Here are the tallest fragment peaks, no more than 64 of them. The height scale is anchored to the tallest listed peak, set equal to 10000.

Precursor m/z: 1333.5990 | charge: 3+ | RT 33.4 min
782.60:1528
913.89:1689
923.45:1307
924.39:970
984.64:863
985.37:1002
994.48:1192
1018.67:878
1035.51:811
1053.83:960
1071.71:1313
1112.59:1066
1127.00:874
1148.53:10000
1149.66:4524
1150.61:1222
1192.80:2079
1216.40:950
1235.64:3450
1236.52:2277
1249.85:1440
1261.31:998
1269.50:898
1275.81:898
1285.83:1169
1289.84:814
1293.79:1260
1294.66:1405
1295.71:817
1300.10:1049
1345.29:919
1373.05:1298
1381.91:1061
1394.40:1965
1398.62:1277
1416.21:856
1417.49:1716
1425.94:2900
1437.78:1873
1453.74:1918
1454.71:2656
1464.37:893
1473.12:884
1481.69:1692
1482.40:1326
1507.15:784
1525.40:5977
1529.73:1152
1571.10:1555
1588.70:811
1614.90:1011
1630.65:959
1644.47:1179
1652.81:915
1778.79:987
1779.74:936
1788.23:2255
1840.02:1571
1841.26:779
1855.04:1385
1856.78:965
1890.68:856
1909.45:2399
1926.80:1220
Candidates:
- TTTTNSNTQSSSTSTNNQSSNGSQQM(ox)ASPQTESSLSTAK at M+2 (20%)
- TTTTNSNTQSSSTSTN(deam)NQSSNGSQQM(ox)ASPQTESSLSTAK at M+1 (20%)
- TTTTNSNTQSSSTSTNN(deam)QSSNGSQQM(ox)ASPQTESSLSTAK at M+1 (15%)
- TTTTNSNTQSSSTSTNNQSSN(deam)GSQQM(ox)ASPQTESSLSTAK at M+1 (10%)
Observed mass: 3997.775 Da (M+2 peak)
Peak labels for the first candidate:
923.45: y_9
924.39: y_9 isotope
984.64: y_19++
1071.71: y_21++
1148.53: y_11
1149.66: y_11 isotope
1192.80: y_23++
1235.64: y_12
1236.52: y_12 isotope
1249.85: y_24++
1300.10: y_25++
1381.91: b_27++
1394.40: y_27++
1398.62: b_14
1416.21: b_28-H2O++
1437.78: y_28++
1453.74: y_14
1652.81: b_32++
1778.79: y_17-H2O
1779.74: y_17-H2O isotope
1840.02: b_36++
1890.68: b_37++

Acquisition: The study covers Mesomycoplasma hyopneumoniae 232 and Mycoplasma feriruminatoris. Sample details: strain: 232; material: cells; medium: Hayflick medium without glucose with 0.5% sodium pyruvate; time: 48 h growth. Digestion was done with trypsin. The spectra come from LTQ Orbitrap Velos, and fragmentation was by CID. The fragment scans are low resolution (about ±0.5 m/z).